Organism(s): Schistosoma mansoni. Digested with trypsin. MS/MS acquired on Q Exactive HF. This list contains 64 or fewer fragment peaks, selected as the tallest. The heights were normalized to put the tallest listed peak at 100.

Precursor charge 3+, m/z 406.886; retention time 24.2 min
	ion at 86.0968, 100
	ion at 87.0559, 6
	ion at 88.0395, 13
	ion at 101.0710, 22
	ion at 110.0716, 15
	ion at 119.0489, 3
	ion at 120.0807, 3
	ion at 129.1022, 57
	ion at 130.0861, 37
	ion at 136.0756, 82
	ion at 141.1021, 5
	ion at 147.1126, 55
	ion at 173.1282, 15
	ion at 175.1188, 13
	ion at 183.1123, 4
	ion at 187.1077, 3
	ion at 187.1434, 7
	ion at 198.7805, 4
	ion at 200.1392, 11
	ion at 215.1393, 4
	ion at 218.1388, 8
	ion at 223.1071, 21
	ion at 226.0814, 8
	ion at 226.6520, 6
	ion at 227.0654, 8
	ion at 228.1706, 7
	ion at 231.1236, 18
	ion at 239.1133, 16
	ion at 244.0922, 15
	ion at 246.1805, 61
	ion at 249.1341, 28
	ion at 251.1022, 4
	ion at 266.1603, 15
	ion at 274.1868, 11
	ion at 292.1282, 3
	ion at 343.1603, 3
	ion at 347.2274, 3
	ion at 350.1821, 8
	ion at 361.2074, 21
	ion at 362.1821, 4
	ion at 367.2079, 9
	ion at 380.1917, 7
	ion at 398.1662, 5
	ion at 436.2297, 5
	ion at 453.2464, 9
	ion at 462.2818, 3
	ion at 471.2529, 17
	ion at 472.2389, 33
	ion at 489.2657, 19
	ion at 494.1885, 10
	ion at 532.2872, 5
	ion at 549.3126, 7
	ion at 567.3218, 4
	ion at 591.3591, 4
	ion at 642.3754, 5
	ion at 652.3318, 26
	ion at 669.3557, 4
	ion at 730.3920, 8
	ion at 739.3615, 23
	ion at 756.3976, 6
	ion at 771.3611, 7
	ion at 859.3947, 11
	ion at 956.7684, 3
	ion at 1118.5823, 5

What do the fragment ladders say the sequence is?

The precursor sits at m/z 406.886 with charge 3+, so the neutral mass is 1217.636 Da.

y ladder from the C-terminus, baseline water + proton = 19.018:
y1 147.1126: +128.0948 = K
y2 246.1805: +99.0679 = V
y3 361.2074: +115.0269 = D
y4 489.2657: +128.0583 = Q
y5 652.3318: +163.0661 = Y
y6 739.3615: +87.0297 = S
From the end of the y ladder to the whole peptide (MH+): 479.28 = a stretch that the mass alone does not identify

Reading the b ions from the N-terminus, with a proton (1.007) as the start:
b2 266.1603: +265.1530 = a gap that could be H + K
b3 367.2079: +101.0476 = T
b5 567.3218: +200.1139 = a gap that could be L/I + S, or T + V
b6 730.3920: +163.0702 = Y

Joining the ladders at b 367.2079 and y 739.3615: 113.08 = L/I

That gives [265.1530]TLSYQDVK; these steps do not settle the rest. Read L as L or I.

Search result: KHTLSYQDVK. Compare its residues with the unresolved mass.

The gap of 265.1530 is KH, calculated 265.154.
Its calculated mass is 1217.640 Da, and the precursor gives 1217.636.

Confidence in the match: confident, 99%
Annotation: imm(L/I) at 86.0968, imm(D) at 88.0395, imm(Q) at 101.0710, imm(H) at 110.0716, y1-H2O at 129.1022, y1-NH3 at 130.0861, imm(Y) at 136.0756, y1 at 147.1126, internal-TL-CO at 187.1434, internal-TL at 215.1393, internal-SY-CO at 223.1071, y2-H2O at 228.1706, internal-HT at 239.1133, internal-QD at 244.0922, y2 at 246.1805, b2-NH3 at 249.1341, internal-SY at 251.1022, b2 at 266.1603, internal-YQ at 292.1282, internal-QDV at 343.1603, b3-NH3 at 350.1821, y3 at 361.2074, b3 at 367.2079, b4-H2O at 462.2818, y4-H2O at 471.2529, y4-NH3 at 472.2389, y4 at 489.2657, internal-SYQD at 494.1885, b5-H2O at 549.3126, b5 at 567.3218, y5 at 652.3318, b6 at 730.3920, y6 at 739.3615